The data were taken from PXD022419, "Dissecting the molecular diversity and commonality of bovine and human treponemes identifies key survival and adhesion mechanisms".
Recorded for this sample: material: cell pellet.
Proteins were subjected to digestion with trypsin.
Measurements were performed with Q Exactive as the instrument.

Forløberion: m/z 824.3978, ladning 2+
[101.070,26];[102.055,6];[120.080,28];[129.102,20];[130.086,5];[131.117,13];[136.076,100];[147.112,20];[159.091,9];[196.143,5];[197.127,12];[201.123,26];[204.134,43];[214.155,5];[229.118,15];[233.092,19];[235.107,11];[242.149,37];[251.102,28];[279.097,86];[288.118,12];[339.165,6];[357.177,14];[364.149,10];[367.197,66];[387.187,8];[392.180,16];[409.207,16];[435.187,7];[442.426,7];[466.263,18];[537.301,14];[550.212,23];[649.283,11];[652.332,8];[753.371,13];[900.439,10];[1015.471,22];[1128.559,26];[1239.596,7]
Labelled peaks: 101.070 imm Q, 120.080 imm F, 129.102 y1-H2O, 130.086 y1-NH3, 136.076 imm Y, 147.112 y1, 201.123 int(DL-CO), 204.134 y2, 214.155 int(LQ-CO), 229.118 int(DL), 242.149 int(LQ), 251.102 a2, 279.097 b2, 288.118 int(TDA), 357.177 int(DLQ), 364.149 int(DFT), 367.197 y3, 387.187 int(TDAV), 392.180 b3, 435.187 int(FTDA), 466.263 y4, 537.301 y5, 652.332 y6, 753.371 y7, 900.439 y8, 1015.471 y9, 1128.559 y10, 1239.596 y11-NH3
Assignment: YDLQIDFTDAVYGK
How sure: confident
Also possible: none
Mods: none; Precursor mass error: -1.1 ppm; Backbone bonds with an ion: 12 of 13; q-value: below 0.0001; Source protein: Chaperone protein DnaJ (dnaJ, A0AA87TFE9); Neutral mass: 1646.781 Da; Order not shown by the fragments: Y1-D2